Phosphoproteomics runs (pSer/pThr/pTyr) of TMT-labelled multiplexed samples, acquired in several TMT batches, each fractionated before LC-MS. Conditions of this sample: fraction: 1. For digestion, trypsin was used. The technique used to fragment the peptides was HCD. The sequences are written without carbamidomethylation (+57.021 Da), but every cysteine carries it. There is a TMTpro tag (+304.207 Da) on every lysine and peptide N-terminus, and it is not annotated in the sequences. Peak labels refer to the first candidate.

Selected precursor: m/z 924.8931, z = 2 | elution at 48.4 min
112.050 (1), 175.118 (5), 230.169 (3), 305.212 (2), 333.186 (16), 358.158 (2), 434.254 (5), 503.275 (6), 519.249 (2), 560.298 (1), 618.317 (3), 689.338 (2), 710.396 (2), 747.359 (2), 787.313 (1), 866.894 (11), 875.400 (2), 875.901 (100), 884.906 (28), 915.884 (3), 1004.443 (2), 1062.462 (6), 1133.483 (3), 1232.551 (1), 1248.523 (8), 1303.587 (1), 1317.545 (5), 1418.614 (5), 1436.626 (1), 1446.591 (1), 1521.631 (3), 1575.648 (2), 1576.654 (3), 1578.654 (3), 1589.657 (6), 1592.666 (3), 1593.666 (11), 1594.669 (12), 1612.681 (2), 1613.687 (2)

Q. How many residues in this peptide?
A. Number of residues: 14.

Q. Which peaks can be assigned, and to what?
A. parent-H3PO4^2 875.901, y3 333.186, y12 1248.523, b2-H3PO4 503.275, y10 1062.462, y1 175.118, b1 434.254, y13-H3PO4 1317.545, b11-H3PO4 1418.614, y6 618.317, parent-H2O^2 915.884, b8-H3PO4 1133.483, y7 747.359, y5 519.249, b6-H3PO4 875.400, int. EEV 358.158, cleaved tag 305.212, b4-H3PO4 689.338, b7-H3PO4 1004.443, b9-H3PO4 1232.551, b3-H3PO4 560.298, b4 787.313, b10-H3PO4 1303.587

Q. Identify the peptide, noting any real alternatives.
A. ES[Phospho]GEGEEEVADSAR (99%)

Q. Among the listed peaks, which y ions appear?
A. y1, y3, y5, y6, y7, y10 and y12.

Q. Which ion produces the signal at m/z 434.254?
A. The ion at m/z 434.254 is b1, corresponding to the first residue (E), charge 1+.

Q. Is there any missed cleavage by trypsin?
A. It has none.